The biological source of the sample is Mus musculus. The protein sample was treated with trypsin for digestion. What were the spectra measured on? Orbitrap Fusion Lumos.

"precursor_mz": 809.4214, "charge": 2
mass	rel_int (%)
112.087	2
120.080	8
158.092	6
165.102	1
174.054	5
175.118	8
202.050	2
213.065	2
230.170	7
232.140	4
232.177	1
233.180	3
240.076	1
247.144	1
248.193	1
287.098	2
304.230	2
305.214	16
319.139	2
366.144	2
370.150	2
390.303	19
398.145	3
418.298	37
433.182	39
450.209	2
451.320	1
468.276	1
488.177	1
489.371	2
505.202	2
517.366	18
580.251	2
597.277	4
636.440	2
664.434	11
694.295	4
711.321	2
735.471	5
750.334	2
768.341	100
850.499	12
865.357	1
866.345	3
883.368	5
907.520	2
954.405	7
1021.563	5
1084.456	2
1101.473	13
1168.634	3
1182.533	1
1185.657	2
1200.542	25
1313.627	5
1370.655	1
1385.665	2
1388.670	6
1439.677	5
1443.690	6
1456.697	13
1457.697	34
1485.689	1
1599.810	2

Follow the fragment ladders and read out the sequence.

The precursor m/z of 809.4214 at charge 2+ translates to a neutral mass of 1616.828 Da.

Stepping through the y ions from the C-terminus, beginning from water plus a proton (19.018):
y1 175.118: +156.100 = R
y2 232.140: +57.022 = G
y 450.209: +218.069 = possibly A + M(+15.99), or M + S
y 597.277: +147.068 = F
y 711.321: +114.044 = N
y 768.341: +57.020 = G
y 883.368: +115.027 = D
y 954.405: +71.037 = A
y 1101.473: +147.068 = F
y 1200.542: +99.069 = V
Spacing between the final y ion and MH+: 417.29 = L/I with the terminal +304.21

From a start of one proton (1.007), the b ions read from the N-terminal end:
b1 418.298: +417.291 = L/I with the terminal +304.21
b2 517.366: +99.068 = V
b3 664.434: +147.068 = F
b4 735.471: +71.037 = A
b5 850.499: +115.028 = D
b6 907.520: +57.021 = G
b7 1021.563: +114.043 = N
b8 1168.634: +147.071 = F
Difference between MH+ less water and the last b ion: 431.19 = a stretch that the mass alone does not identify

These singly charged ions give only part of the sequence: [TMTpro]-LVFADGNF(218.069 Da)GR. L stands for leucine or isoleucine, which have the same mass.

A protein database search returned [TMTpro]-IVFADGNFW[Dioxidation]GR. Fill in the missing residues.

218.069: W[Dioxidation], 218.069 by calculation
The peptide's calculated mass is 1616.827 Da.

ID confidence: 90%
Annotation:
ion	m/z
R-17 immonium	112.087
F immonium	120.080
y1-17	158.092
y1	175.118
y2	232.140
internal-VF	247.144
internal-DGN	287.098
intact tag	305.214
internal-GNF	319.139
internal-FW[Dioxidation]	366.144
a1	390.303
b1	418.298
y3-17	433.182
y3	450.209
a2	489.371
b2	517.366
y4-17	580.251
y4	597.277
a3	636.440
b3	664.434
y5-17	694.295
y5	711.321
b4	735.471
y6	768.341
b5	850.499
y7-18	865.357
y7-17	866.345
y7	883.368
b6	907.520
y8	954.405
b7	1021.563
y9-17	1084.456
y9	1101.473
b8	1168.634
y10-18	1182.533
y10	1200.542